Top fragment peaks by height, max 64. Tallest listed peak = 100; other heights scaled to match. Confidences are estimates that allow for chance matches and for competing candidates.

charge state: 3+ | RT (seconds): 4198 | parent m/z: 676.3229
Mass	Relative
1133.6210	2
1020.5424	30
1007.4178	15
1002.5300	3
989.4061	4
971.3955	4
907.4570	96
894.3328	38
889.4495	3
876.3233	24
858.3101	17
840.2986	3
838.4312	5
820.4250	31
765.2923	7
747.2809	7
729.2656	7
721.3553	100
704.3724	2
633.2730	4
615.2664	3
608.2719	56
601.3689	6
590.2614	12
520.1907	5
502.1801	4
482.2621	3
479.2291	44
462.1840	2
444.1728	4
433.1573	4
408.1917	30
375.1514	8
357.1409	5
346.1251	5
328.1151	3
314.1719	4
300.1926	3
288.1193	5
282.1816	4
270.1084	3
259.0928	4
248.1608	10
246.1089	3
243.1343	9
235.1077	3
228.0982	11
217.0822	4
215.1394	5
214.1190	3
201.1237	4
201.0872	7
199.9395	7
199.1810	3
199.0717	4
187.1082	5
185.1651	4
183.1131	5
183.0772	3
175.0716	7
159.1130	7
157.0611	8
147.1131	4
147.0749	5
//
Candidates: {"SSAESSSEEILSVIEAC[Carbamidomethyl]TK": 0.99}
Elemental formula: C82H139N21O36S; Monoisotopic mass: 2025.9412 Da; Mass error: +2.8 ppm; Share of listed intensity explained: 89%; Precursor neutral mass: 2025.947 Da
Identified fragments:
mz,ion
147.0749,a2
147.1131,y1
157.0611,b2-H2O
159.1130,internal SV-CO
175.0716,b2
183.0772,internal AE-H2O
183.1131,internal LS-H2O
187.1082,internal SV
199.0717,internal ES-H2O
201.0872,internal AE
201.1237,internal LS
215.1394,internal EI-CO
217.0822,internal ES
228.0982,b3-H2O
243.1343,internal EI
246.1089,b3
248.1608,y2
259.0928,internal EE
270.1084,internal SAE-H2O
282.1816,internal LSV-H2O
288.1193,internal SAE
300.1926,internal LSV
314.1719,internal IEA
328.1151,internal SEE-H2O
346.1251,internal SEE
357.1409,b4-H2O
375.1514,b4
408.1917,y3
433.1573,internal SSEE
444.1728,b5-H2O
462.1840,b5
479.2291,y4
590.2614,y5-H2O
608.2719,y5
721.3553,y6
747.2809,b8-H2O
765.2923,b8
820.4250,y7
876.3233,b9-H2O
889.4495,y8-H2O
894.3328,b9
907.4570,y8
989.4061,b10-H2O
1002.5300,y9-H2O
1007.4178,b10
1020.5424,y9
1133.6210,y10

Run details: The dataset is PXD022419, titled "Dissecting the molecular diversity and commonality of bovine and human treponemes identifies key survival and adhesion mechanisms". Sample conditions: organism: Treponema phagedenis; material: cell pellet. Peptides were produced with trypsin as the protease. What were the spectra measured on? Q Exactive.